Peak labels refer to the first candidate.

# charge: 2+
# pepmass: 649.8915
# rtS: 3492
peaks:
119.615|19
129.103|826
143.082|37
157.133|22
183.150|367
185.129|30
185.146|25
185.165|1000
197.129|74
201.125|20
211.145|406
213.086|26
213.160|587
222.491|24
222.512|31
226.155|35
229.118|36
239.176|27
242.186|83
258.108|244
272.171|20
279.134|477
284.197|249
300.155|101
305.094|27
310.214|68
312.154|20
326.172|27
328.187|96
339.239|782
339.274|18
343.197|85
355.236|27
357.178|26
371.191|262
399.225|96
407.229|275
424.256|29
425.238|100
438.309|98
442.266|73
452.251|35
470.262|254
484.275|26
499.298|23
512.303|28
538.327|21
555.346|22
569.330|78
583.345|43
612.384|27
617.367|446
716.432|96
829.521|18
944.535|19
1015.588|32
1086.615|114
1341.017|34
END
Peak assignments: {"y2": 279.134, "y3": 407.229, "y5": 617.367, "y6": 716.432, "y7": 829.521, "y9": 1015.588, "y10": 1086.615, "b2": 213.160, "b3": 284.197, "b4": 355.236, "b5": 470.262, "b6": 583.345, "b5-H2O": 452.251, "a2": 185.165, "a5": 442.266, "internal AA": 143.082, "internal IA-CO": 157.133, "internal PI-CO": 183.150, "internal IA": 185.129, "internal VP": 197.129, "internal DL-CO": 201.125, "internal PI": 211.145, "internal KP": 226.155, "internal DL": 229.118, "internal IK": 242.186, "internal AAD": 258.108, "internal ADL": 300.155, "internal LVP": 310.214, "internal DLV": 328.187, "internal PIK": 339.239, "internal IAAD": 371.191, "internal ADLV": 399.225, "internal DLVP": 425.238, "internal VPIK": 438.309}
Top hit: VIAADLVPIKPY (99%)
Chemical formula: C63H103N13O16 | Calculated mass: 1297.7646 Da | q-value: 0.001 | Cleavage: one end was not made by the enzyme

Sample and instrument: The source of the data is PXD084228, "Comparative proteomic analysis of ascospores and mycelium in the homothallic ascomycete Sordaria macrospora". organism=Sordaria macrospora. Experimental condition: genotype: wild type; medium: SWG medium. The proteins were cleaved with trypsin. Peptides were fragmented with HCD and the spectra were recorded on Q Exactive HF.